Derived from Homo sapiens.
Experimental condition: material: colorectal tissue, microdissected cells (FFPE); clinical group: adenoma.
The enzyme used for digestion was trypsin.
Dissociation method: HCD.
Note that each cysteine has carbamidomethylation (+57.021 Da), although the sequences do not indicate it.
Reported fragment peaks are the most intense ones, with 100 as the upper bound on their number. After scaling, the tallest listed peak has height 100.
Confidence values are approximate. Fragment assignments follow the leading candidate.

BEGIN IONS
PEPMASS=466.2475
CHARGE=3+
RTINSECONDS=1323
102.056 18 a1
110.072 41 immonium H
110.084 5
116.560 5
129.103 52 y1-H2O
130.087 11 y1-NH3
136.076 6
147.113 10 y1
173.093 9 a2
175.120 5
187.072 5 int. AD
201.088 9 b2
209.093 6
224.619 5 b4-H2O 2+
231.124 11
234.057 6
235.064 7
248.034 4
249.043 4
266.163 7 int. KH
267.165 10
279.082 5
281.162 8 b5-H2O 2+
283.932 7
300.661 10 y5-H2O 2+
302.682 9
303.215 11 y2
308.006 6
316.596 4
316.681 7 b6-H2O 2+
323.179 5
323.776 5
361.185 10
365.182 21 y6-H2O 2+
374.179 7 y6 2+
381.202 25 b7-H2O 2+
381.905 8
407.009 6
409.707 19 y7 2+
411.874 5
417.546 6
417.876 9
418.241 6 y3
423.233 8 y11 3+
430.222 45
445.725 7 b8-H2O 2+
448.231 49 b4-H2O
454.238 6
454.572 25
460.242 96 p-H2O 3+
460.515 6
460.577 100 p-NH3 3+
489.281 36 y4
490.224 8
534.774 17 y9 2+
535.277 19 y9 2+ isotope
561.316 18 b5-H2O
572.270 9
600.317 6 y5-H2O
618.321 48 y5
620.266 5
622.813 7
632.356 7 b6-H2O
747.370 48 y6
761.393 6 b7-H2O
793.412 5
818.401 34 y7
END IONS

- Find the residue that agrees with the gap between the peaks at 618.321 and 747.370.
  A gap of 129.049 fits glutamate (E), residue mass 129.043.

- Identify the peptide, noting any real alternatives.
  1. EAKHIAEEADRK | confident, 99%